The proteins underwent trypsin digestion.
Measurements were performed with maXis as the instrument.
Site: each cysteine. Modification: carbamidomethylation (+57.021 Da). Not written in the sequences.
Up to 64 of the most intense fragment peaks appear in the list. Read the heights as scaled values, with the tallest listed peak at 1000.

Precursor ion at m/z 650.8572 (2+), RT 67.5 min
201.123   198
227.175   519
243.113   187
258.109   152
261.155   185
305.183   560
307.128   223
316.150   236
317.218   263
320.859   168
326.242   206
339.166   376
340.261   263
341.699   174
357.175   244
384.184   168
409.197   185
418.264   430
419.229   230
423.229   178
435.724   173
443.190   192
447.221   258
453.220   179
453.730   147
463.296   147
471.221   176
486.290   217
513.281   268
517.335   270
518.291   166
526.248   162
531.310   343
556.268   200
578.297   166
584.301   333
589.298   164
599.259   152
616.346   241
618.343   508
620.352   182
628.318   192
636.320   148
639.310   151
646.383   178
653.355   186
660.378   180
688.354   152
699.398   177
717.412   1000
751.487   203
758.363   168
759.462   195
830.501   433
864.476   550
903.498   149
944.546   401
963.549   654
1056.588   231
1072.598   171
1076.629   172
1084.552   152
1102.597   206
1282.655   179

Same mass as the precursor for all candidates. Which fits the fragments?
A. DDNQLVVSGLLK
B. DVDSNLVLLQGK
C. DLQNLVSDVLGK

Answer C: DLQNLVSDVLGK.

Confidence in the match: firm, 99%
Identified fragments: a2 201.12, y3 317.22, b3-H2O 339.17, b3 357.18, b4 471.22, y5 531.31, b5 584.30, y6 618.34, y7-H2O 699.40, y7 717.41, y8 830.50, y9 944.55, y10 1072.60